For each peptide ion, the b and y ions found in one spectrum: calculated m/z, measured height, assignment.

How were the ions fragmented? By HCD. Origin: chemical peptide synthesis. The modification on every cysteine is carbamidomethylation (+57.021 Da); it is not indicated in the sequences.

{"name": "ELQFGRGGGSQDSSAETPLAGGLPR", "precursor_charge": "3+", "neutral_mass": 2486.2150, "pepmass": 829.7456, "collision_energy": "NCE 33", "mass_to_charge": [175.119, 243.134, 272.172, 371.193, 385.256, 390.740, 441.264, 442.277, 499.299, 518.261, 570.336, 616.786, 660.302, 683.420, 731.383, 780.473, 845.426, 881.520, 902.448, 985.488, 989.480, 1010.563, 1059.022, 1081.600, 1117.538, 1123.051, 1168.632, 1232.565, 1255.664, 1319.597, 1370.691, 1406.630, 1477.667, 1606.709, 1707.757], "height": [40, 40, 120, 60, 20, 90, 20, 50, 250, 10, 330, 20, 20, 140, 40, 1000, 20, 290, 30, 50, 30, 220, 50, 120, 40, 30, 70, 100, 40, 30, 30, 30, 30, 20, 20], "ion": ["y1", "b2", "y2", "b3", "y3", "y8^2+", "y9^2+", "y4", "y5", "b4", "y6", "b12^2+", "b13^2+", "y7", "b6", "y8", "b8", "y9", "b9", "y21^2+", "b10", "y10", "y22^2+", "y11", "b11", "y23^2+", "y12", "b12", "y13", "b13", "y14", "b14", "b15", "b16", "b17"]}

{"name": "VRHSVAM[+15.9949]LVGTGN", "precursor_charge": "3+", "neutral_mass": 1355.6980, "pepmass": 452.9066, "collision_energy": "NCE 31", "mass_to_charge": [133.061, 190.082, 240.638, 256.177, 290.172, 291.130, 325.690, 348.151, 393.236, 399.208, 455.750, 480.268, 505.284, 533.795, 579.336, 584.319, 650.373, 797.409, 910.493, 1009.561], "height": [340, 130, 20, 10, 30, 10, 120, 10, 20, 1000, 520, 30, 110, 70, 50, 10, 60, 100, 70, 20], "ion": ["y1", "y2", "b4^2+", "b2", "b5^2+", "y3", "b6^2+", "y4", "b3", "b7^2+", "b8^2+", "b4", "b9^2+", "b10^2+", "b5", "b11^2+", "b6", "b7", "b8", "b9"]}

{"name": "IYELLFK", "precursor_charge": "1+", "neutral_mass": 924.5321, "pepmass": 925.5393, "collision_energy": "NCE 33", "mass_to_charge": [147.113, 277.155, 294.181, 406.197, 407.265, 519.281, 520.349, 632.365, 649.392, 779.434, 812.455], "height": [90, 350, 240, 1000, 250, 500, 140, 80, 90, 30, 60], "ion": ["y1", "b2", "y2", "b3", "y3", "b4", "y4", "b5", "y5", "b6", "y6"]}

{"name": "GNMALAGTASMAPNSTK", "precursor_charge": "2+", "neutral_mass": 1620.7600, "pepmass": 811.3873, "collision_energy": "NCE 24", "mass_to_charge": [147.113, 172.072, 303.112, 335.193, 374.149, 487.233, 546.288, 558.270, 615.292, 617.325, 624.816, 716.340, 748.366, 787.377, 835.398, 874.409, 906.435, 1005.449, 1007.483, 1064.504, 1076.486, 1135.541, 1248.625, 1319.662], "height": [30, 60, 220, 30, 290, 200, 450, 190, 40, 240, 50, 60, 150, 60, 350, 20, 370, 20, 270, 1000, 40, 830, 340, 100], "ion": ["y1", "b2", "b3", "y3", "b4", "b5", "y5", "b6", "b7", "y6", "y13^2+", "b8", "y7", "b9", "y8", "b10", "y9", "b11", "y10", "y11", "b12", "y12", "y13", "y14"]}

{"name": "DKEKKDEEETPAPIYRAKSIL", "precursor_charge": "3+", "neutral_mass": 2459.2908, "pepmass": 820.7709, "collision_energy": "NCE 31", "mass_to_charge": [132.102, 244.129, 245.186, 373.172, 437.219, 460.313, 501.267, 501.741, 530.829, 566.262, 566.348, 614.874, 616.786, 629.362, 665.398, 687.451, 700.831, 744.389, 749.357, 805.899, 850.515, 873.431, 916.475, 963.599, 965.481, 980.523, 1002.474, 1044.570, 1060.651, 1065.047, 1108.563, 1109.092, 1131.688, 1228.741, 1232.564, 1329.789, 1400.654], "height": [30, 130, 80, 200, 20, 20, 100, 50, 720, 120, 40, 370, 530, 70, 70, 50, 370, 50, 20, 20, 160, 50, 40, 70, 20, 70, 30, 70, 1000, 60, 30, 80, 110, 420, 210, 30, 60], "ion": ["y1", "b2", "y2", "b3", "b7^2+", "y4", "b4", "b8^2+", "y9^2+", "b9^2+", "y10^2+", "y11^2+", "b10^2+", "b5", "y12^2+", "y6", "b12^2+", "b6", "b13^2+", "b14^2+", "y7", "b7", "y16^2+", "y8", "b16^2+", "y17^2+", "b8", "y18^2+", "y9", "b18^2+", "b19^2+", "y19^2+", "y10", "y11", "b10", "y12", "b12"]}

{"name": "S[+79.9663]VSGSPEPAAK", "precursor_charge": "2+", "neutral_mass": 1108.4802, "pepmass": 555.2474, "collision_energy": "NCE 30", "mass_to_charge": [147.113, 218.150, 267.074, 350.187, 354.106, 386.240, 498.160, 515.282, 612.335, 699.367, 756.389, 843.421], "height": [150, 110, 150, 20, 70, 510, 20, 30, 1000, 290, 380, 770], "ion": ["y1", "y2", "b2", "y7^2+", "b3", "y4", "b5", "y5", "y6", "y7", "y8", "y9"]}

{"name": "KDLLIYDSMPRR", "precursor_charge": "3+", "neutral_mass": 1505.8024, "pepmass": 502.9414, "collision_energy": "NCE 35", "mass_to_charge": [175.119, 214.640, 244.129, 323.676, 357.213, 381.190, 428.273, 462.721, 470.297, 519.263, 559.313, 575.805, 632.348, 646.345, 689.861, 761.372, 924.436, 1037.520], "height": [634, 37, 110, 634, 110, 61, 110, 281, 37, 488, 24, 500, 695, 146, 1000, 85, 98, 37], "ion": ["y1", "y3^2+", "b2", "y5^2+", "b3", "y6^2+", "y3", "y7^2+", "b4", "y8^2+", "y4", "y9^2+", "y10^2+", "y5", "y11^2+", "y6", "y7", "y8"]}

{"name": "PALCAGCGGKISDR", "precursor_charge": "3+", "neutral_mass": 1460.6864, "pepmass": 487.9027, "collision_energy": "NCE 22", "mass_to_charge": [169.097, 510.748, 590.763, 647.306, 682.824], "height": [250, 167, 500, 1000, 500], "ion": ["b2", "y10^2+", "y11^2+", "y12^2+", "y13^2+"]}

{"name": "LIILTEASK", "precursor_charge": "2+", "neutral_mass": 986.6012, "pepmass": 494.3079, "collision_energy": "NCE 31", "mass_to_charge": [227.175, 234.145, 305.182, 340.259, 434.225, 535.272, 648.356, 761.440, 874.524], "height": [410, 70, 110, 50, 80, 360, 420, 1000, 90], "ion": ["b2", "y2", "y3", "b3", "y4", "y5", "y6", "y7", "y8"]}

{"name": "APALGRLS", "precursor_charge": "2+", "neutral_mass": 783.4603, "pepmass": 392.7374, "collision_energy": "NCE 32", "mass_to_charge": [169.097, 219.134, 240.134, 357.219, 432.257, 545.341, 616.378, 713.430], "height": [310, 10, 70, 310, 260, 560, 1000, 130], "ion": ["b2", "y2", "b3", "y7^2+", "y4", "y5", "y6", "y7"]}

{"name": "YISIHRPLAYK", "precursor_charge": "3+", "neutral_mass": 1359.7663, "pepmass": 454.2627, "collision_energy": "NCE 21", "mass_to_charge": [147.113, 277.155, 374.229, 442.759, 499.301, 542.817, 591.350, 599.359, 607.838], "height": [10, 90, 10, 60, 30, 1000, 20, 130, 10], "ion": ["y1", "b2", "y6^2+", "y7^2+", "y8^2+", "y9^2+", "y5", "y10^2+", "b10^2+"]}

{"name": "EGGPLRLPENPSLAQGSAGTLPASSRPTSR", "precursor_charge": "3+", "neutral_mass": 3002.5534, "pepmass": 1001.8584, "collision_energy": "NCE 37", "mass_to_charge": [175.119, 244.093, 262.151, 341.146, 395.712, 454.230, 460.251, 479.757, 532.280, 536.299, 580.807, 586.823, 610.331, 624.323, 650.852, 680.865, 694.368, 716.383, 722.879, 723.415, 786.908, 820.468, 822.427, 878.969, 916.469, 922.485, 958.506, 971.011, 1028.032, 1063.553, 1141.080, 1197.622, 1229.660, 1247.638, 1272.662, 1300.697, 1360.722, 1431.759, 1444.750, 1559.818], "height": [474, 53, 105, 316, 53, 105, 737, 579, 158, 263, 105, 53, 579, 211, 105, 53, 105, 105, 105, 421, 105, 105, 158, 105, 158, 105, 474, 421, 316, 1000, 842, 316, 211, 263, 105, 53, 211, 211, 105, 53], "ion": ["y1", "b3", "y2", "b4", "y7^2+", "b5", "y4", "y9^2+", "b10^2+", "y10^2+", "b11^2+", "y11^2+", "b6", "b12^2+", "y13^2+", "b13^2+", "y14^2+", "b14^2+", "y15^2+", "b7", "y16^2+", "b8", "y17^2+", "y18^2+", "b19^2+", "y19^2+", "y9", "y20^2+", "y21^2+", "b10", "y23^2+", "y24^2+", "y12", "b12", "b26^2+", "y13", "b13", "b14", "y15", "b15"]}

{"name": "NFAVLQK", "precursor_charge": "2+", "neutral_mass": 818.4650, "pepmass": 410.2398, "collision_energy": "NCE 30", "mass_to_charge": [147.113, 244.166, 262.119, 275.171, 333.156, 353.218, 388.255, 432.224, 487.324, 558.361, 705.429], "height": [410, 40, 230, 300, 160, 150, 560, 30, 680, 1000, 170], "ion": ["y1", "y4^2+", "b2", "y2", "b3", "y6^2+", "y3", "b4", "y4", "y5", "y6"]}

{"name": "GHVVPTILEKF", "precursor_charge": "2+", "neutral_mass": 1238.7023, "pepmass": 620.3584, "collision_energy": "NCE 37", "mass_to_charge": [166.086, 195.088, 294.156, 294.181, 393.224, 423.224, 536.308, 591.325, 704.409, 817.493, 847.492, 946.561], "height": [350, 1000, 660, 200, 200, 50, 70, 50, 50, 20, 80, 40], "ion": ["y1", "b2", "b3", "y2", "b4", "y3", "y4", "b6", "b7", "b8", "y7", "y8"]}